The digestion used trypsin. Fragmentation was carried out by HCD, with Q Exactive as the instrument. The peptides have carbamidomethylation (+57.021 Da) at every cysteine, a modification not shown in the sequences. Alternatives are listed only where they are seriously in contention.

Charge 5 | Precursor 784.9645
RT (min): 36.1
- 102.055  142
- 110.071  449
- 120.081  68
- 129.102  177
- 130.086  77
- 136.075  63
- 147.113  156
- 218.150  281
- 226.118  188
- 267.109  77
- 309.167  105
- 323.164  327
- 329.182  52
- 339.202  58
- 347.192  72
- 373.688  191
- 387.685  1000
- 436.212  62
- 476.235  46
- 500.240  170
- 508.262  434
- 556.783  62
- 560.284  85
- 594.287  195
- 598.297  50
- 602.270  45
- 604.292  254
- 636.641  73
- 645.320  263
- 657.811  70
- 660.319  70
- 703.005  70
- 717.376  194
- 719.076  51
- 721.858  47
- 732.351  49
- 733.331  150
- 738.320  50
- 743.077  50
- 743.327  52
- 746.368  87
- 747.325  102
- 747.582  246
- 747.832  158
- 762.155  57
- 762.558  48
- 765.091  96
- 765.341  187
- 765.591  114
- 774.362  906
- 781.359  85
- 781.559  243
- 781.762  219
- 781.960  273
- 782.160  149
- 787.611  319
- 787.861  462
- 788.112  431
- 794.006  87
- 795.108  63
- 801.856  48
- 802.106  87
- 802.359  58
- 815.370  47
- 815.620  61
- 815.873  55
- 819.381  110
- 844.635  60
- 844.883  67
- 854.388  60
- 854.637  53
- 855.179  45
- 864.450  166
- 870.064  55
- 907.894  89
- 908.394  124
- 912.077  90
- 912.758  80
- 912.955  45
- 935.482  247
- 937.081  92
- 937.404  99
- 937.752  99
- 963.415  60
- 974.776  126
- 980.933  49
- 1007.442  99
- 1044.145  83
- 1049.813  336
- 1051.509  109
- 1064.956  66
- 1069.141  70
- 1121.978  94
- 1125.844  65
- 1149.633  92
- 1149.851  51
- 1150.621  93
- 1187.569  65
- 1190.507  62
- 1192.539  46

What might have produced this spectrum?
DRVHHEPQLSDKVHNDAQSFDYDHDAFLGAEEAK, 0.99

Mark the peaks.
mz,ion
147.113,y1
218.150,y2
347.192,y3
476.235,y4
604.292,y6
717.376,y7
864.450,y8
935.482,y9
1187.569,y11
594.287,y11^2
733.331,y13^2
907.894,y16^2
1007.442,y18^2
1064.956,y19^2
1121.978,y20^2
1190.507,y21^2
794.006,y21^3
937.081,y25^3
974.776,y26^3
1049.813,y28^3
508.262,b4
645.320,b5
323.164,b5^2
774.362,b6
387.685,b6^2
436.212,b7^2
500.240,b8^2
556.783,b9^2
657.811,b11^2
721.858,b12^2
560.284,b14^3
598.297,b15^3
636.641,b16^3
660.319,b17^3
703.005,b18^3
819.381,b21^3
912.077,b23^3
129.102,y1-18
130.086,y1-17
329.182,y3-18
963.415,y17-17^2
854.388,b7-17
746.368,a6
781.359,precursor-18^5
781.559,precursor-17^5
226.118,internal-PQ
267.109,internal-HE
339.202,internal-PQL
102.055,imm E
110.071,imm H
120.081,imm F
136.075,imm Y
781.762,precursor-17^5 isotope
781.960,precursor-17^5 2nd isotope
782.160,precursor-17^5 3rd isotope
908.394,y16^2 isotope

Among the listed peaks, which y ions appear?
y1, y2, y3, y4, y6, y7, y8, y9, y11, y13, y16, y18, y19, y20, y21, y25, y26 and y28.